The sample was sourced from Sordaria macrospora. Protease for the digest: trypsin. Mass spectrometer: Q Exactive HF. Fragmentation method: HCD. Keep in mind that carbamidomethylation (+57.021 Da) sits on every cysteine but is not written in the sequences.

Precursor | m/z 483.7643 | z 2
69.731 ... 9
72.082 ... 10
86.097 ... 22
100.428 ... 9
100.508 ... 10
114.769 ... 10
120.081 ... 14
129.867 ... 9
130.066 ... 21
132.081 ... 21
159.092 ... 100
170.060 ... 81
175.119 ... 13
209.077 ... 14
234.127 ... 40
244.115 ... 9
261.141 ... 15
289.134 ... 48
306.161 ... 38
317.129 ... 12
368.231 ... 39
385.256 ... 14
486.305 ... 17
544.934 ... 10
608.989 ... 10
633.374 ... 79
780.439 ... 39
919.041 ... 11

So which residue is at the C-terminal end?
Arginine, symbol R.

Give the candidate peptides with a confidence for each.
WFFTPLR
Confidence: secure

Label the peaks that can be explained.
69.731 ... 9 ?
72.082 ... 10 ?
86.097 ... 22 imm. L/I
100.428 ... 9 ?
100.508 ... 10 ?
114.769 ... 10 ?
120.081 ... 14 imm. F
129.867 ... 9 ?
130.066 ... 21 ?
132.081 ... 21 ?
159.092 ... 100 imm. W
170.060 ... 81 ?
175.119 ... 13 y1
209.077 ... 14 ?
234.127 ... 40 ?
244.115 ... 9 ?
261.141 ... 15 ?
289.134 ... 48 ?
306.161 ... 38 a2
317.129 ... 12 ?
368.231 ... 39 y3-NH3
385.256 ... 14 y3
486.305 ... 17 y4
544.934 ... 10 ?
608.989 ... 10 ?
633.374 ... 79 y5
780.439 ... 39 y6
919.041 ... 11 ?

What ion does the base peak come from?
The identity of the m/z 159.092 peak is imm. W: the immonium ion of tryptophan.

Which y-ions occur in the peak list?
y1, y3, y4, y5 and y6.

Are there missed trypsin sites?
No.